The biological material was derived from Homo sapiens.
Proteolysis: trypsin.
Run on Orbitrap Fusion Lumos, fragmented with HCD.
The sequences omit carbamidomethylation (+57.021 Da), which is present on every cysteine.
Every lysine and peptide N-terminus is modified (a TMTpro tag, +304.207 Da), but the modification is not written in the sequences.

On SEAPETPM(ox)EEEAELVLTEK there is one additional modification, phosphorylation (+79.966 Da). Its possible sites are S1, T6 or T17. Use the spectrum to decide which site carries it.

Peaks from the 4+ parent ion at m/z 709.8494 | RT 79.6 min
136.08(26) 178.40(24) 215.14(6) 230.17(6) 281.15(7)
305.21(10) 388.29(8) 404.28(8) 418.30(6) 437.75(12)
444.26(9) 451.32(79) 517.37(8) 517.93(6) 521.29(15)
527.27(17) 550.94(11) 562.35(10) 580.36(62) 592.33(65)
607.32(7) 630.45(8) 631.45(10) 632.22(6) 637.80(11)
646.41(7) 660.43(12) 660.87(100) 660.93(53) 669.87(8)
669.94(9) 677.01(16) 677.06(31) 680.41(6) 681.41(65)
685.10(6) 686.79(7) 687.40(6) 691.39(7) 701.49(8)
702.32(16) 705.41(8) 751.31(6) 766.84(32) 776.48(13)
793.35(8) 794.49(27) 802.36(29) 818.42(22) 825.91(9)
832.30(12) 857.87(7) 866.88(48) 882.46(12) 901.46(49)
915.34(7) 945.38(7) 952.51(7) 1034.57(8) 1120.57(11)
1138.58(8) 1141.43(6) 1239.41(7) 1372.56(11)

b2 at 521.29, b3 at 592.33 and b5 at 818.42 can be matched with the modification on T6, but not with it on S1. Looking at y3 at 681.41, y4 at 794.49 and b9 at 1372.56, the match is with T6, not with T17. The modification lies on T6, hence SEAPET(ph)PM(ox)EEEAELVLTEK.

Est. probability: 99%
Marked peaks:
m/z 451.32: y1
m/z 681.41: y3
m/z 592.33: b3
m/z 580.36: y2
m/z 901.46: b6-98
m/z 794.49: y4
m/z 818.42: b5
m/z 521.29: b2
m/z 776.48: y4-18
m/z 1372.56: b9
m/z 562.35: y2-18
m/z 305.21: intact tag
m/z 632.22: int(PM(ox)EEE)